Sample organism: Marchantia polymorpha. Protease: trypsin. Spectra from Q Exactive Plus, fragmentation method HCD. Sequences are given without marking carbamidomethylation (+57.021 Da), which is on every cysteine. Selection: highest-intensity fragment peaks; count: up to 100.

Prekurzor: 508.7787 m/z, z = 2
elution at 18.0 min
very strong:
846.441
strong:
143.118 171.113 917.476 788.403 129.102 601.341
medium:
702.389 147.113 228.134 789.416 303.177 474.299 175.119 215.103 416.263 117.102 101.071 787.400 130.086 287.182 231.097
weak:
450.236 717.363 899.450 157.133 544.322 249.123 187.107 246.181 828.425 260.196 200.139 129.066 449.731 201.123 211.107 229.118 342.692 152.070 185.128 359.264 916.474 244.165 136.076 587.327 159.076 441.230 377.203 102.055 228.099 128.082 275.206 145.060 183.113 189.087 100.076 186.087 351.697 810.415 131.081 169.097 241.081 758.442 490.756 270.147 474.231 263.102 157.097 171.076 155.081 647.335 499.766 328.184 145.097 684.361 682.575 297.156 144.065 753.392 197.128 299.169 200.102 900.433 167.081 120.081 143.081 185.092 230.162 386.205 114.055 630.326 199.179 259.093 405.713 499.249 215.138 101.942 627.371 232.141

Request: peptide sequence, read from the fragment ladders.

The precursor at m/z 508.7787, charge 2+, has a neutral mass of 1015.543 Da.

Reading from the C-terminal end, the y series starts at water plus a proton (19.018):
y1 175.119: +156.101 = R
y? 303.177: +128.058 = possibly Q, or A + G
y? 416.263: +113.086 = L/I
y? 544.322: +128.059 = Q
y? 601.341: +57.019 = G
y? 702.389: +101.048 = T
y? 789.416: +87.027 = S
y? 846.441: +57.025 = G
y? 917.476: +71.035 = A
Last y ion to MH+: 99.07 = V

Start at 1.007 (a proton) and follow the b series from the N-terminus:
b2 171.113: +170.106 = possibly A + V, or G + L/I
b3 228.134: +57.021 = G

What the steps support is VAGSTGQL(128.058 Da)R; they leave the rest open. Read L as L or I.

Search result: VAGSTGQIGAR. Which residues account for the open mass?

Gap 128.058 -> GA (128.059)
The whole peptide comes to 1015.541 Da, against 1015.543 measured.

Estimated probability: 0.99
What each peak is: 101.07 = Imm-Q | 129.07 = internal AG | 131.08 = internal TG-CO | 143.12 = a2 | 145.06 = internal GS | 159.08 = internal TG | 171.08 = internal ST-H2O | 171.11 = b2 | 175.12 = y1 | 186.09 = internal GQ | 189.09 = internal ST | 200.14 = a3 | 228.13 = b3 | 297.16 = b4-H2O | 299.17 = internal GQI | 303.18 = y3 | 342.69 = y7-H2O^2 | 351.70 = y7^2 | 386.21 = y8-H2O^2 | 416.26 = y4 | 450.24 = y10-H2O^2 | 499.77 = prec-H2O^2 | 544.32 = y5 | 601.34 = y6 | 702.39 = y7 | 753.39 = b9-H2O | 789.42 = y8 | 828.43 = y9-H2O | 846.44 = y9 | 917.48 = y10